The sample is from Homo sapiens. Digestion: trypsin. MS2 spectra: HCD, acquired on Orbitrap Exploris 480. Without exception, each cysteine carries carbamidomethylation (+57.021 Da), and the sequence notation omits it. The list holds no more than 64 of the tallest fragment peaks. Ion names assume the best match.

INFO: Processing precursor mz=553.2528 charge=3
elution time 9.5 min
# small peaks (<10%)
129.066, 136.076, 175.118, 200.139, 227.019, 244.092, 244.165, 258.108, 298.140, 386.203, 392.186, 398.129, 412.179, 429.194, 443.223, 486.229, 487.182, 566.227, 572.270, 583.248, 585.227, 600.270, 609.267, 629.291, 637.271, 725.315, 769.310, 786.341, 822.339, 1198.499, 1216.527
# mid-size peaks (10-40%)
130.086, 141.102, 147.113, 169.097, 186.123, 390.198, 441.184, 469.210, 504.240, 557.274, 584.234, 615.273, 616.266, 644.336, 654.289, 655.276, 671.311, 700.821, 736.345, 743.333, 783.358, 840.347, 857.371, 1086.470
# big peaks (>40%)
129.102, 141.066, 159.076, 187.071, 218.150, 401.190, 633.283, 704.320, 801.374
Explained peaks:
internal-AG	129.066
y(1)-H2O	129.102
y(1)-NH3	130.086
internal-PA-CO	141.102
y(1)	147.113
a(2)	159.076
internal-PA	169.097
internal-GK	186.123
b(2)	187.071
y(2)-H2O	200.139
y(2)	218.150
internal-EN	244.092
b(3)	258.108
internal-PAE	298.140
internal-AGKE	386.203
y(4)	390.198
y(8)-H2O++	392.186
y(8)++	401.190
internal-NPAE	412.179
b(9)++	429.194
b(5)	443.223
y(5)-H2O	486.229
y(5)	504.240
b(6)	572.270
internal-PAENGD	584.234
y(6)-H2O	615.273
b(7)	629.291
y(6)	633.283
b(14)-H2O++	654.289
y(14)++	700.821
y(7)	704.320
b(8)-H2O	725.315
y(15)++	736.345
b(8)	743.333
y(8)-H2O	783.358
y(8)	801.374
b(9)-NH3	840.347
b(9)	857.371
y(11)	1086.470
y(12)-NH3	1198.499
Likeliest peptide: ADAGKEGNNPAENGDAK
Confidence: high, 99%
Close rivals: none found
Molecular formula: C65H104N22O29
Error: +1.6 ppm
Intensity explained: 80%
Backbone bonds with an ion: 13 of 16
Measured neutral mass: 1656.737 Da